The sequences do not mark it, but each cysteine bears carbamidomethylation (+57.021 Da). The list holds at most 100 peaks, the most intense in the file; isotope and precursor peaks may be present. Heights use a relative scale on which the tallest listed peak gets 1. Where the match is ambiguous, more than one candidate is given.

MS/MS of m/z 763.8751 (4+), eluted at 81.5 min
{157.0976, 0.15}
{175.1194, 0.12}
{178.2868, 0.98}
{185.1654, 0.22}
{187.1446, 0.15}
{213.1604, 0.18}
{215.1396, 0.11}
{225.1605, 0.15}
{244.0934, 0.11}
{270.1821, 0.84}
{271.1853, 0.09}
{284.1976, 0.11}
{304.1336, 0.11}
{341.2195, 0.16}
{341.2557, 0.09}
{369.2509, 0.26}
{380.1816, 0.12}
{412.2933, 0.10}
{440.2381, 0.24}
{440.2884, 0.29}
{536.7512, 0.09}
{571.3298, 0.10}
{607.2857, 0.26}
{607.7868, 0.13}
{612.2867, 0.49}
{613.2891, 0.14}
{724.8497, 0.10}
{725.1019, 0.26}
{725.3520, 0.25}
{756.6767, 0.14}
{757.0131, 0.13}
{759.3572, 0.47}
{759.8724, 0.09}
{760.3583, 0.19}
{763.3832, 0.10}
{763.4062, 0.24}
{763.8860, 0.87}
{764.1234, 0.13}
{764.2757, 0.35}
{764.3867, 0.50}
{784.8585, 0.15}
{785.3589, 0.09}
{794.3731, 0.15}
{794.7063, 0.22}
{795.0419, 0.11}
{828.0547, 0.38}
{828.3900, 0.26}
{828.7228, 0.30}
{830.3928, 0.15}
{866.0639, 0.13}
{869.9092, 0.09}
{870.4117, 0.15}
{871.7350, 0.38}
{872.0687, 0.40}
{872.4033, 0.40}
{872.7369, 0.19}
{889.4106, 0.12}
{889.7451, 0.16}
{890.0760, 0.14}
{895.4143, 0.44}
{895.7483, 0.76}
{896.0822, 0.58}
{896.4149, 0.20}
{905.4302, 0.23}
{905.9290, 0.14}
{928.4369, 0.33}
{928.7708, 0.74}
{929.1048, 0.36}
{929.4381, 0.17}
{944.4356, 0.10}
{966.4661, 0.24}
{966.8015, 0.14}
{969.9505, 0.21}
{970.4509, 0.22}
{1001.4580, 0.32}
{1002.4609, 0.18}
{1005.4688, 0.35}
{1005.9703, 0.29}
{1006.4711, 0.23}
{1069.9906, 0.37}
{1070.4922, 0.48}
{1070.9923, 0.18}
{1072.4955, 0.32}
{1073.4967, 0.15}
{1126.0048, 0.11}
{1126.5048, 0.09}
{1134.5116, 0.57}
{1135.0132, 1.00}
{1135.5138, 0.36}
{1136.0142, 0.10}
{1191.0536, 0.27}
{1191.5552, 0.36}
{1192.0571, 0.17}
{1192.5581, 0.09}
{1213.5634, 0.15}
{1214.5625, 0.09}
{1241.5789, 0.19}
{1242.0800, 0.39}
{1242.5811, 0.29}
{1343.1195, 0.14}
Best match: GVIVAMTLEEAEAAVHDMLAGNAFGDAGHR - 99%
PTMs: none | Precursor mass error: +5.6 ppm | Intensity explained: 79% | Observed mass: 3051.471 Da
Peak labels: 157.0976 = b2, 175.1194 = y1, 185.1654 = int(VI-CO), 187.1446 = int(TL-CO), 213.1604 = int(VI), 215.1396 = int(TL), 244.0934 = int(GDA), 270.1821 = b3, 271.1853 = b3 isotope, 284.1976 = int(IVA), 304.1336 = int(AMT), 341.2557 = a4, 369.2509 = b4, 380.1816 = y7^2+, 412.2933 = a5, 440.2381 = y4, 440.2884 = b5, 536.7512 = y11^2+, 571.3298 = b6, 612.2867 = y6, 613.2891 = y6 isotope, 724.8497 = y28^4+, 725.1019 = y28^4+ isotope, 725.3520 = y28^4+ 2nd isotope, 756.6767 = y22^3+, 757.0131 = y22^3+ isotope, 759.3572 = y7, 760.3583 = y7 isotope, 784.8585 = y15^2+, 785.3589 = y15^2+ isotope, 794.3731 = y23^3+, 794.7063 = y23^3+ isotope, 795.0419 = y23^3+ 2nd isotope, 828.0547 = y24^3+, 828.3900 = y24^3+ isotope, 828.7228 = y24^3+ 2nd isotope, 830.3928 = y8, 869.9092 = y17^2+, 870.4117 = y17^2+ isotope, 871.7350 = y25^3+, 872.0687 = y25^3+ isotope, 872.4033 = y25^3+ 2nd isotope, 872.7369 = y25^3+ 3rd isotope, 895.4143 = y26^3+, 895.7483 = y26^3+ isotope, 896.0822 = y26^3+ 2nd isotope, 896.4149 = y26^3+ 3rd isotope, 905.4302 = y18^2+, 905.9290 = y18^2+ isotope, 928.4369 = y27^3+, 928.7708 = y27^3+ isotope, 929.1048 = y27^3+ 2nd isotope, 929.4381 = y27^3+ 3rd isotope, 944.4356 = y9, 969.9505 = y19^2+, 970.4509 = y19^2+ isotope, 1001.4580 = y10, 1002.4609 = y10 isotope, 1005.4688 = y20^2+, 1005.9703 = y20^2+ isotope, 1006.4711 = y20^2+ 2nd isotope, 1069.9906 = y21^2+, 1070.4922 = y21^2+ isotope, 1070.9923 = y21^2+ 2nd isotope, 1072.4955 = y11, 1073.4967 = y11 isotope, 1134.5116 = y22^2+, 1135.0132 = y22^2+ isotope, 1135.5138 = y22^2+ 2nd isotope, 1136.0142 = y22^2+ 3rd isotope, 1191.0536 = y23^2+, 1191.5552 = y23^2+ isotope, 1192.0571 = y23^2+ 2nd isotope, 1192.5581 = y23^2+ 3rd isotope, 1241.5789 = y24^2+, 1242.0800 = y24^2+ isotope, 1242.5811 = y24^2+ 2nd isotope

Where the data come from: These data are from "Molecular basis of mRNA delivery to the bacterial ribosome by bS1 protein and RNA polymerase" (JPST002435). Source organism: Escherichia coli. Sample details: fraction: peptide SEC fraction 6. Protease used: trypsin. Precursors were fragmented using HCD; instrument: Orbitrap Fusion Lumos.